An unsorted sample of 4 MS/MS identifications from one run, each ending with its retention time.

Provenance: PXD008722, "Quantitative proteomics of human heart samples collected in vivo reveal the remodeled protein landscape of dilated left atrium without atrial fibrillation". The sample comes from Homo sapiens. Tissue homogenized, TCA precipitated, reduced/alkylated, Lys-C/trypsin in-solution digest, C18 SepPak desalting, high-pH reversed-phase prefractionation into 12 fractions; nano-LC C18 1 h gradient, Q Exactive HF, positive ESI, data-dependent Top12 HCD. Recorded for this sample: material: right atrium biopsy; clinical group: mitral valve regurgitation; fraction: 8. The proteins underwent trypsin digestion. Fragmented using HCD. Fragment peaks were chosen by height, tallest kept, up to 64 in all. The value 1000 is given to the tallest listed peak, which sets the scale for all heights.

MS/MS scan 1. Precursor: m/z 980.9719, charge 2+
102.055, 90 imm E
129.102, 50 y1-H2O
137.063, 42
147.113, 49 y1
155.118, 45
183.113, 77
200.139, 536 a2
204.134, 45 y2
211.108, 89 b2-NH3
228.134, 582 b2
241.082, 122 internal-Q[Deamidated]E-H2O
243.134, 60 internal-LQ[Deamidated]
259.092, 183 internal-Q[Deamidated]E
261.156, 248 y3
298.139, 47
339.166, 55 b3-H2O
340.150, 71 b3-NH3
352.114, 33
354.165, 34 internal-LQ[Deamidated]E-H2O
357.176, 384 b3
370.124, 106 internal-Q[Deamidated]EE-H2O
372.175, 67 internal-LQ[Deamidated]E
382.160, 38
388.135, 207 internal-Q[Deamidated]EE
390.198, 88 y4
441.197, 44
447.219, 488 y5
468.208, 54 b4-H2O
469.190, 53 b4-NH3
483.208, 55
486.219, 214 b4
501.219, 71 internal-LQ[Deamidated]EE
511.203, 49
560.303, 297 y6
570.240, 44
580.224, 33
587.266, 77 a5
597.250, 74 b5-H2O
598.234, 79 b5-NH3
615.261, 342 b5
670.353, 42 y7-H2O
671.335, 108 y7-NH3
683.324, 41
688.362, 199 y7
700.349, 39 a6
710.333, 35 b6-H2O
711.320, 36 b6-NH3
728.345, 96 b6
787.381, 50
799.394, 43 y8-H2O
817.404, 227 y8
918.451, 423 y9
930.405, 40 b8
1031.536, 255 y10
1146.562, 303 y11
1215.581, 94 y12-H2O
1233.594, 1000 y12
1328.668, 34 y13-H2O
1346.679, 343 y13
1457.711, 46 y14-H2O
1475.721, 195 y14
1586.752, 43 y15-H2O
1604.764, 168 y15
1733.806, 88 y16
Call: NLQ[Deamidated]EEISDLTEQLGEGGK
Chance of being right: 99%
Could also be: none
Eluted at 55.9 min

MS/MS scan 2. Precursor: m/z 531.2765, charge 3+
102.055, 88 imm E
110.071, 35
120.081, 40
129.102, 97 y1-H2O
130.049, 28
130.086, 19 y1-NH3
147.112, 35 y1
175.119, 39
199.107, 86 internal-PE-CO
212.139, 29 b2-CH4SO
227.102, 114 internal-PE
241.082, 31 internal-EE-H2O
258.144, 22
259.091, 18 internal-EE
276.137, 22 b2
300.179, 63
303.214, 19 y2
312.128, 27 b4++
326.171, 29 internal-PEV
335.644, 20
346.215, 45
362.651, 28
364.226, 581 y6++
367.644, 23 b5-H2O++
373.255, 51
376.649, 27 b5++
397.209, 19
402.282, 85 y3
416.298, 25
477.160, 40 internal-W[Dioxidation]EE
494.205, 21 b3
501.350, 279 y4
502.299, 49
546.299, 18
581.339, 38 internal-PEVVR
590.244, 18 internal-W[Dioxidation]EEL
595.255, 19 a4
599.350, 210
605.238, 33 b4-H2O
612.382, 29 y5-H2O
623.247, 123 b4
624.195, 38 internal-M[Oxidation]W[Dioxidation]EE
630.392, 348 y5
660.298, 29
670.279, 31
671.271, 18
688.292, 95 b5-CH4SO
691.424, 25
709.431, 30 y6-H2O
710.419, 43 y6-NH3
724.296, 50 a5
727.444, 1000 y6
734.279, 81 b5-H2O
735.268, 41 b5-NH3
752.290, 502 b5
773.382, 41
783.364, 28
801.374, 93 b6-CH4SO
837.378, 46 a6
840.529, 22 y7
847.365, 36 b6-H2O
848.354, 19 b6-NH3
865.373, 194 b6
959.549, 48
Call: KM[Oxidation]W[Dioxidation]EELPEVVRK
Chance of being right: 90%
Could also be: none
Eluted at 26.2 min

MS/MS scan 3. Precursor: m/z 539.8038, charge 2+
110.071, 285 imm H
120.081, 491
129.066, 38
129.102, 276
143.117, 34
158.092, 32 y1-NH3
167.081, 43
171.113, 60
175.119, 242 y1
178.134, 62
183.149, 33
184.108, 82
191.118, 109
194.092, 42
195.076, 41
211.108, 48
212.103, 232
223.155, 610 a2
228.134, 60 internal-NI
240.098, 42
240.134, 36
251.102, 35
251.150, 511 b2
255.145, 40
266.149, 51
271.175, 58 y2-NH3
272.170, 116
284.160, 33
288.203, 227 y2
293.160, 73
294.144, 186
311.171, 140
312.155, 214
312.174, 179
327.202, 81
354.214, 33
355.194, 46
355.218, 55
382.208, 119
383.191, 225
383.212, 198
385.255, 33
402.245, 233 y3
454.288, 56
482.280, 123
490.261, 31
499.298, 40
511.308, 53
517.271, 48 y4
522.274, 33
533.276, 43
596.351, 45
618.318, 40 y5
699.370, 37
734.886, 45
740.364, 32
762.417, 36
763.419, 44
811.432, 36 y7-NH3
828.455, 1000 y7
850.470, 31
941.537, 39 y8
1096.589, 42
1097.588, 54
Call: HLPLTN[Deamidated]NIR
Chance of being right: 95%
Could also be: none
Eluted at 22.5 min

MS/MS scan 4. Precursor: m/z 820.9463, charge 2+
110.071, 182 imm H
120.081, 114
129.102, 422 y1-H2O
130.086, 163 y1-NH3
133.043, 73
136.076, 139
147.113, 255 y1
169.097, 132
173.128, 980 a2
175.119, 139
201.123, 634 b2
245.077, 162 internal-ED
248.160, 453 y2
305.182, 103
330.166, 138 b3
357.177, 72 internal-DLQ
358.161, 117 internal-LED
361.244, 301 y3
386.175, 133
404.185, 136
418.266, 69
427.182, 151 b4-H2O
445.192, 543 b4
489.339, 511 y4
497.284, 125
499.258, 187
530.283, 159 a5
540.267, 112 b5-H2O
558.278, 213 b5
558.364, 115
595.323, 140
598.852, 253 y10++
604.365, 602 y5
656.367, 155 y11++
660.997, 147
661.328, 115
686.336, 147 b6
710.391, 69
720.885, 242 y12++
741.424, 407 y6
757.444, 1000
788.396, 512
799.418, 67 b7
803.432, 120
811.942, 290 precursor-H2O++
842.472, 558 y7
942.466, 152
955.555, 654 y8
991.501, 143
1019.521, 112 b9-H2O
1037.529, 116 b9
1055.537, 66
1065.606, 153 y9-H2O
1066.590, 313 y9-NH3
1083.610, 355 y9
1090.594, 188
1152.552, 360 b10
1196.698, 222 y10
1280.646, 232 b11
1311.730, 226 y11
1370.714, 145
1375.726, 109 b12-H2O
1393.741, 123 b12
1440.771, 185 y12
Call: SLEDLQLTHN[Deamidated]KITK
Chance of being right: 99%
Could also be: none
Eluted at 29.5 min